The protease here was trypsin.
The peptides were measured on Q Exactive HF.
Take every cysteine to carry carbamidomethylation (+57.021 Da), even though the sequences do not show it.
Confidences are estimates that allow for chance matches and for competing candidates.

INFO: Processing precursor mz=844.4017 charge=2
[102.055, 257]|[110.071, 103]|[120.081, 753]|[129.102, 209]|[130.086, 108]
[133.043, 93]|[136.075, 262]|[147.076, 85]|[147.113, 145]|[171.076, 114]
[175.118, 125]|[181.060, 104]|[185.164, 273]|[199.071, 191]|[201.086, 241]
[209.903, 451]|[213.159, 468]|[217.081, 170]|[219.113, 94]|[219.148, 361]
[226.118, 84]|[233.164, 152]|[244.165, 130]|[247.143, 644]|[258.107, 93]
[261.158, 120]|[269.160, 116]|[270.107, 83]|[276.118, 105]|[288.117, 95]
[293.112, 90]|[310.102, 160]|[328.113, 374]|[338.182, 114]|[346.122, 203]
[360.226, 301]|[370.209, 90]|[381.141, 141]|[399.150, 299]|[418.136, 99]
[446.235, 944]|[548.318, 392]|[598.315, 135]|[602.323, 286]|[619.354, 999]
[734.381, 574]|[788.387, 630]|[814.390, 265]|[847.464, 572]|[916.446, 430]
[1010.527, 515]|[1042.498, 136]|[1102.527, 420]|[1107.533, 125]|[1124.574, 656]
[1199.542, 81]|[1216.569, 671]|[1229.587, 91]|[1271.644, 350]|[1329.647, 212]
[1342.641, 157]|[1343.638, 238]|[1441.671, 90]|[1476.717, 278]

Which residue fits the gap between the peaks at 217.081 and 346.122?
The gap amounts to 129.041; the matching residue is glutamate (E) at residue mass 129.043.

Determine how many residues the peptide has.
Peptide length = 14 residues.

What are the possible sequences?
ESEAFNYLDAPIYR
Chance of being right: 0.99

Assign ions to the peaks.
* 619.35 = y5
* 120.08 = imm F
* 1124.57 = y9
* 734.38 = y6
* 847.46 = y7
* 1010.53 = y8
* 548.32 = y4
* 328.11 = b3-18
* 1271.64 = y10
* 399.15 = b4-18
* 602.32 = y5-17
* 136.08 = imm Y
* 102.06 = a1
* 201.09 = internal EA
* 346.12 = b3
* 199.07 = b2-18
* 217.08 = b2
* 175.12 = y1
* 338.18 = y2
* 288.12 = internal SEA
* 219.11 = internal AF
* 270.11 = internal SEA-18

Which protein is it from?
Pyruvate dehydrogenase E1 component subunit beta (LOC116303270, A0A6P8IP33, Actinia tenebrosa), residues 316 to 329; it is shared, with other genes numbering 1.